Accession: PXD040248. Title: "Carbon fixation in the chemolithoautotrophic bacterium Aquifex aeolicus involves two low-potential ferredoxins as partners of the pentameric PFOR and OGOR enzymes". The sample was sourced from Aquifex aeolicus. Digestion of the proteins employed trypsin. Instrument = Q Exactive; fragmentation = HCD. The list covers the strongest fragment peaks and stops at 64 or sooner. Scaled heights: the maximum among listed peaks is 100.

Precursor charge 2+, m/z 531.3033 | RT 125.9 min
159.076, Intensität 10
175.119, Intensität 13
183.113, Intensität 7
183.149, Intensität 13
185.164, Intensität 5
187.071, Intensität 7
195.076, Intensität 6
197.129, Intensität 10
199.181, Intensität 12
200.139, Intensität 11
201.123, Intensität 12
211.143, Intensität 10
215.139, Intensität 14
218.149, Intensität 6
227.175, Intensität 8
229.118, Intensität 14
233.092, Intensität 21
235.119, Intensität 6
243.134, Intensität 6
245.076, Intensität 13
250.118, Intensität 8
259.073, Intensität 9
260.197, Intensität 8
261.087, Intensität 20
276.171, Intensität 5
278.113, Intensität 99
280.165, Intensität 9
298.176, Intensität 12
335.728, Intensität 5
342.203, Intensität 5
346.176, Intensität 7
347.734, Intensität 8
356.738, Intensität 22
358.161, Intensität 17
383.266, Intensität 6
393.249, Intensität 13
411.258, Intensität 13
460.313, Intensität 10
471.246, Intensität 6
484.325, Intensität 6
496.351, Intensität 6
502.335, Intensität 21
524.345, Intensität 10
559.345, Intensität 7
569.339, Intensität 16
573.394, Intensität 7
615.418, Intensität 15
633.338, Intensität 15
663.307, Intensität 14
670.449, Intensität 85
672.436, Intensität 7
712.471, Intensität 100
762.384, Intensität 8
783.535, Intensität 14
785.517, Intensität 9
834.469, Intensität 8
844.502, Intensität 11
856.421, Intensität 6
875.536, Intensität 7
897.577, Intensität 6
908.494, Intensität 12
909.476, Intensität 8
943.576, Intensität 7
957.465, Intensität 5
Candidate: DAYPLTLLR
Assignment confidence: 0.99
Modified residues: none
Formula: C49H80N12O14
Error: +0.3 ppm
Backbone bonds with an ion: 5 of 8
Peptide ends: one end was not made by the enzyme
Residues whose order the peaks leave open: D1-A2, T6-L8
Ions assigned: 175.119 is y1; 502.335 is y4; 615.418 is y5; 712.471 is y6; 356.738 is y6^2; 875.536 is y7; 187.071 is b2; 484.325 is y4-H2O; 347.734 is y6-H2O^2; 159.076 is a2